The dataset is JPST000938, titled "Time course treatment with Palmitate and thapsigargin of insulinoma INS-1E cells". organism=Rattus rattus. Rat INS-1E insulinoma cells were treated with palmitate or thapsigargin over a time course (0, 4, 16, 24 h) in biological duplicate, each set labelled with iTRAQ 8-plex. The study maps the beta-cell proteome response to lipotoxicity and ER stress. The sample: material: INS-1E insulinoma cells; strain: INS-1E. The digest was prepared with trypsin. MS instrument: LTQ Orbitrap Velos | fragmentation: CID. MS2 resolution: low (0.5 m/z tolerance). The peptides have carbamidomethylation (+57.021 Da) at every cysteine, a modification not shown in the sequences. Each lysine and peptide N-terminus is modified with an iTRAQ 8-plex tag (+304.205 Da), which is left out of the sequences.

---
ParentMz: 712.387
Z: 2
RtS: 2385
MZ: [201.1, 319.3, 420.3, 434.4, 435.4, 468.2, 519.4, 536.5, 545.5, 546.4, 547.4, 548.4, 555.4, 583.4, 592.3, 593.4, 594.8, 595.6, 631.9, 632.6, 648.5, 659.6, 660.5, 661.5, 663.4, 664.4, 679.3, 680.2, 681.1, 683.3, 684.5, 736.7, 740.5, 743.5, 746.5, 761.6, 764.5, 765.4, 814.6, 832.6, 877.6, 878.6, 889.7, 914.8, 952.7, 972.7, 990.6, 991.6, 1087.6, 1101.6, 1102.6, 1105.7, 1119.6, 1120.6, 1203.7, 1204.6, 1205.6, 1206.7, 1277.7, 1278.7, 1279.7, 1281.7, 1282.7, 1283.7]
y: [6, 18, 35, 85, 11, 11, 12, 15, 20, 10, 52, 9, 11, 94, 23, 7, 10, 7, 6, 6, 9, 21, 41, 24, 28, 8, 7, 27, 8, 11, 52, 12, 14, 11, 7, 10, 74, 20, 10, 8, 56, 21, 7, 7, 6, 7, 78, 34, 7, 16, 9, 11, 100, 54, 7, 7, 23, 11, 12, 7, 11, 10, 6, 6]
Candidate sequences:
* ELLTAGSEGSR 99%
Chemical formula: C52[13C]7H102N17[15N]O22 | Intensity explained: 48% | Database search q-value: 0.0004 | Observed mass: 1422.759 Da
Peak annotations: {"319.3": "y3", "434.4": "b1", "435.4": "b1 isotope", "519.4": "a2", "547.4": "b2", "548.4": "b2 isotope", "592.3": "y6", "593.4": "y6 isotope", "632.6": "a3", "660.5": "b3", "663.4": "y7", "664.4": "y7 isotope", "743.5": "b4-18", "746.5": "y8-18", "761.6": "b4", "764.5": "y8", "765.4": "y8 isotope", "814.6": "b5-18", "832.6": "b5", "877.6": "y9", "878.6": "y9 isotope", "889.7": "b6", "972.7": "y10-18", "990.6": "y10", "991.6": "y10 isotope", "1087.6": "b8-18", "1105.7": "b8"}